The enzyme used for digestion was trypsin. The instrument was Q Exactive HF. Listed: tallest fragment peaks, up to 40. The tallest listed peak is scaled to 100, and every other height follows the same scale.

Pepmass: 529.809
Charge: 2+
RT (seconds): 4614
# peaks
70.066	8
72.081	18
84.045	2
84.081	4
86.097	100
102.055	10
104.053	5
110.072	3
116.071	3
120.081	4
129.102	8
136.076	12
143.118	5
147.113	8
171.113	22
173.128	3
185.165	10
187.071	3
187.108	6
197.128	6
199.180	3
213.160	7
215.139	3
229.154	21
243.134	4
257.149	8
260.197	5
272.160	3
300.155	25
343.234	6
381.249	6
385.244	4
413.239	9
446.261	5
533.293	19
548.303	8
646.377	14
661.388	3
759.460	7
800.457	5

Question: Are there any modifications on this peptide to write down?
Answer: None.

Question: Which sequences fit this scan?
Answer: LGELLSGELK
Posterior probability: 99%

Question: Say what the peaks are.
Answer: [(84.045, "Imm-E-18"), (84.081, "Imm-K-17"), (86.097, "Imm-L/I"), (102.055, "Imm-E"), (129.102, "y1-18"), (143.118, "a2"), (147.113, "y1"), (171.113, "b2"), (187.071, "internal GE"), (215.139, "internal EL-28"), (243.134, "internal EL"), (260.197, "y2"), (272.160, "a3"), (300.155, "b3"), (385.244, "a4"), (413.239, "b4"), (446.261, "y4"), (533.293, "y5"), (646.377, "y6"), (759.460, "y7")]

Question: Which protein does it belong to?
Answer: ferroxidase (CNAG_05011, J9VLE7), residues 157 to 166.

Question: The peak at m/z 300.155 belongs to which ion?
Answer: The ion b3 accounts for m/z 300.155: the first 3 residues (LGE), charge 1+.